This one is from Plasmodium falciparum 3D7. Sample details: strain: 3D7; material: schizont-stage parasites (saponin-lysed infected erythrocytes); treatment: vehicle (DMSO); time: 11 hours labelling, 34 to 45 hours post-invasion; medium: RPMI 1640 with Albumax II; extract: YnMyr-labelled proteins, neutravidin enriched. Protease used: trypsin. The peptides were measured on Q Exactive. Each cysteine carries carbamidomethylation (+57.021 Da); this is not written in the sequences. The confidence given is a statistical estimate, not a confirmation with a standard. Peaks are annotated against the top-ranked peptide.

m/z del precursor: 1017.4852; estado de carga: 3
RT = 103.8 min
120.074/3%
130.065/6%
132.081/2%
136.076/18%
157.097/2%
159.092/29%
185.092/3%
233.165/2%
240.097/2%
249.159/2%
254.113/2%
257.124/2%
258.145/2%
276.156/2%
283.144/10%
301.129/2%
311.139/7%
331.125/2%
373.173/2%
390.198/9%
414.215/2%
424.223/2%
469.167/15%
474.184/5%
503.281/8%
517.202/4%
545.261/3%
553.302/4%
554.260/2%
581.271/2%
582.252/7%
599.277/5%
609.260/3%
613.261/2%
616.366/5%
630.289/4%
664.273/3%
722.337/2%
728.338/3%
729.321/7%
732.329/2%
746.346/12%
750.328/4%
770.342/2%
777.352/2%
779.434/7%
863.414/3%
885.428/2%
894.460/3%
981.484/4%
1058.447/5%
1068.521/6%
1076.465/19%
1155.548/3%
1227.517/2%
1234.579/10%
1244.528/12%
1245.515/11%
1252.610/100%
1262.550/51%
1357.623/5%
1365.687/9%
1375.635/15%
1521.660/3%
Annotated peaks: y2 at 276.156, y3 at 390.198, y4 at 503.281, y5 at 616.366, y6 at 779.434, y7 at 894.460, y8 at 981.484, y9 at 1068.521, y10 at 1155.548, y11 at 1252.610, y12 at 1365.687, b2 at 257.124, b5 at 599.277, b6 at 746.346, b9 at 1076.465, b10 at 1262.550, b11 at 1375.635, y2-H2O at 258.145, y3-NH3 at 373.173, y11-H2O at 1234.579, b2-NH3 at 240.097, b4-NH3 at 469.167, b5-H2O at 581.271, b5-NH3 at 582.252, b6-H2O at 728.338, b6-NH3 at 729.321, b9-H2O at 1058.447, b10-H2O at 1244.528, b10-NH3 at 1245.515, b11-H2O at 1357.623, b12-NH3 at 1521.660, int. PS-CO at 157.097, int. PS at 185.092, int. YF-CO at 283.144, int. NW at 301.129, int. YF at 311.139, int. SEN at 331.125, int. NWL at 414.215, int. LYF at 424.223, int. PSSSD at 474.184, int. SENW at 517.202, immonium Y at 136.076, immonium W at 159.092
Putative peptide: QQNDLFSENWLYFLPSSSDYLLNEK
Conf.: confident, 99%
Molecular formula: C140H200N32O45
Mass error: -0.2 ppm
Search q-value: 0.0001
Protein: Apical merozoite protein (PF3D7_0419700, Q8I1P1)
Location: 229-253
Species: Plasmodium falciparum
Neutral mass: 3049.434 Da
Order not shown by the fragments: N3-L5, S7-N9, Y12-F13, E24-K25